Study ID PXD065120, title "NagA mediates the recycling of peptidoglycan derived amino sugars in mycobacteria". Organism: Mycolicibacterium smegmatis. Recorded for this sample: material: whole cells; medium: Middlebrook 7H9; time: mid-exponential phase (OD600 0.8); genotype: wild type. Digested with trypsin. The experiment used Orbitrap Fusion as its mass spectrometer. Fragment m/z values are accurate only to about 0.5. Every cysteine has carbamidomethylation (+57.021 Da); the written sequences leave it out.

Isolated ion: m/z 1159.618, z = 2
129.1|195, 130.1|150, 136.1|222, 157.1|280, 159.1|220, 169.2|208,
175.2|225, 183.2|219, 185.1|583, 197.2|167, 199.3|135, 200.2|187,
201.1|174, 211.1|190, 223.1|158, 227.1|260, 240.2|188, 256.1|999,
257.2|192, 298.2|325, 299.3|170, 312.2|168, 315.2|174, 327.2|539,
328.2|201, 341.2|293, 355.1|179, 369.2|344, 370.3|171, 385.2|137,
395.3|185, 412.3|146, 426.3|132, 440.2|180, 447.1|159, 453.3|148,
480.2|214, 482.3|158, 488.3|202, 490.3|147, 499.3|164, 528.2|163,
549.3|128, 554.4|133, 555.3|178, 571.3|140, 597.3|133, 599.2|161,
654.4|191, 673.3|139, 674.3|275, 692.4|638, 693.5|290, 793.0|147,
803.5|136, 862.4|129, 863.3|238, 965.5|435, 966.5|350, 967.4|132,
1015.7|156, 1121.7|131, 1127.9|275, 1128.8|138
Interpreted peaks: 480.2 y4 | 692.4 y6 | 862.4 y8 | 185.1 b2 | 256.1 b3 | 369.2 b4 | 440.2 b5 | 129.1 y1-H2O | 200.2 y2-H2O | 674.3 y6-H2O | 157.1 a2 | 341.2 a4 | 412.3 a5 | 693.5 y6 13C
Interpretation: ALAIAPSLFATGLTEGIPDDFAK
Assignment confidence: 90%
Competing matches: none
Modified residues: none; Calculated mass: 2317.2206 Da; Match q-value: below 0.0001; Protein: Short-chain dehydrogenase/reductase SDR (MSMEI_2222, I7FZP6); Species: Mycolicibacterium smegmatis; Measured neutral mass: 2317.221 Da